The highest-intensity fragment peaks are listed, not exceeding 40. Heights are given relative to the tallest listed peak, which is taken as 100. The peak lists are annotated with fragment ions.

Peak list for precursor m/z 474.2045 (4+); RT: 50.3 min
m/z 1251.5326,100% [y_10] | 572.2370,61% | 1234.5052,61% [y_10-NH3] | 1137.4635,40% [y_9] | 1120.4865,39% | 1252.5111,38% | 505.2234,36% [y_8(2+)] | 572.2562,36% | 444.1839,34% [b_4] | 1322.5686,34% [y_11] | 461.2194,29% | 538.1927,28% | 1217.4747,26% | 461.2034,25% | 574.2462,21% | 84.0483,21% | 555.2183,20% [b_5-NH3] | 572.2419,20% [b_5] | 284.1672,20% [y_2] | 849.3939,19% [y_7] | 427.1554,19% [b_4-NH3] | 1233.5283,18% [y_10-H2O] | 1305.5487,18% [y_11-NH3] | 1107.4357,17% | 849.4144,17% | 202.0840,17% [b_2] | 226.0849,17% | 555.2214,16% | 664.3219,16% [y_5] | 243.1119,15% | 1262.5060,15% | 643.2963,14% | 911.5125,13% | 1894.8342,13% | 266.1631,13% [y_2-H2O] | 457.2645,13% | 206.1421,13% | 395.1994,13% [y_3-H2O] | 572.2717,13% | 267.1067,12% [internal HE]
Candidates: {"NSQNQANQC[+57.0215]NANHEHK": "99%"}
Mods: carbamidomethylation on C9 | Formula: C72H112N30O29S | Calculated mass: 1892.7932 Da | Precursor error: -2.3 ppm | Share of listed intensity explained: 51% | Residues whose order the peaks leave open: N1-S2, Q3-N4, N10-A11, N12-E14, H15-K16

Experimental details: Recorded for this sample: organism: Helicobacter pylori. The enzyme used for digestion was trypsin.